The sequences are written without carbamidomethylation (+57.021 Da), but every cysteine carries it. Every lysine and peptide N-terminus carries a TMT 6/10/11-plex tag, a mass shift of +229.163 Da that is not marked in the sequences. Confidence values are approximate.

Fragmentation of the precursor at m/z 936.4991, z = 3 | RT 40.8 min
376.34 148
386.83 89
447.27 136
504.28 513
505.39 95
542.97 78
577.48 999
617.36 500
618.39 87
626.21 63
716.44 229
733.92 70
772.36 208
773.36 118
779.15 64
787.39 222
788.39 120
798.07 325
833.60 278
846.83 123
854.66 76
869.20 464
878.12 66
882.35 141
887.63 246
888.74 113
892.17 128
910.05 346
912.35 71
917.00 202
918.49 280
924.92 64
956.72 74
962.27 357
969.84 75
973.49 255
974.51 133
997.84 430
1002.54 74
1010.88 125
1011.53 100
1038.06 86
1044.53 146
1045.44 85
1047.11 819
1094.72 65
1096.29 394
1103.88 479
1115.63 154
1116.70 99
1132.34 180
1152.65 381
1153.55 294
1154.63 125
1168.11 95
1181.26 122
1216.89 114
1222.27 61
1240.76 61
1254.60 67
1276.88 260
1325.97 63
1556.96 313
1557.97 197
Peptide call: AGGKPSQS[Phospho]PSQEAAGEAVLGAK (confidence 90%); alternatively AGGKPS[Phospho]QSPSQEAAGEAVLGAK (confidence 5%)
Modified residues: phosphorylation on S8
Elemental formula: C109[13C]12H203N29[15N]3O41P
Theoretical neutral mass: 2806.4835 Da
Precursor mass error: -2.8 ppm
Explained intensity: 71%
Cleavages seen: 14 of 21
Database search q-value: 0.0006
Protein: Tyrosine-protein kinase ABL1 (ABL1, P00519)
Location: 910-931
Protein's organism: Homo sapiens
Fragment matches, assuming the first:
376.34 148 y1
386.83 89 b4^2
447.27 136 y2
504.28 513 y3
505.39 95 y3+i
542.97 78 b7^2
577.48 999 b8-H3PO4^2
617.36 500 y4
618.39 87 y4+i
626.21 63 ?
716.44 229 y5
733.92 70 ?
772.36 208 b4
773.36 118 b4+i
779.15 64 y14^2
787.39 222 y6
788.39 120 y6+i
798.07 325 b12-H3PO4^2
833.60 278 b13-H3PO4^2
846.83 123 b12^2
854.66 76 ?
869.20 464 b14-H3PO4^2
878.12 66 ?
882.35 141 b13^2
887.63 246 ?
888.74 113 ?
892.17 128 ?
910.05 346 ?
912.35 71 ?
917.00 202 ?
918.49 280 ?
924.92 64 ?
956.72 74 b6
962.27 357 b16-H3PO4^2
969.84 75 ?
973.49 255 y8
974.51 133 y8+i
997.84 430 b17-H3PO4^2
1002.54 74 ?
1010.88 125 b16^2
1011.53 100 ?
1038.06 86 ?
1044.53 146 y9
1045.44 85 y9+i
1047.11 819 ?
1094.72 65 ?
1096.29 394 b18^2
1103.88 479 b19-H3PO4^2
1115.63 154 y10
1116.70 99 y10+i
1132.34 180 b20-H3PO4^2
1152.65 381 b19^2
1153.55 294 ?
1154.63 125 ?
1168.11 95 b21-H3PO4^2
1181.26 122 b20^2
1216.89 114 b21^2 or y20-H2O^2
1222.27 61 ?
1240.76 61 ?
1254.60 67 y21^2
1276.88 260 ?
1325.97 63 ?
1556.96 313 y14
1557.97 197 y14+i

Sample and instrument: The sample was taken from Homo sapiens. Conditions of this sample: strain: HEK293T; material: cells; extract: phosphopeptide enrichment (Fe-NTA); fraction: 6. Proteins were digested with trypsin. Instrument = Orbitrap Fusion Lumos; fragmentation = CID. Fragments were measured at unit resolution, so match them within 0.5 m/z.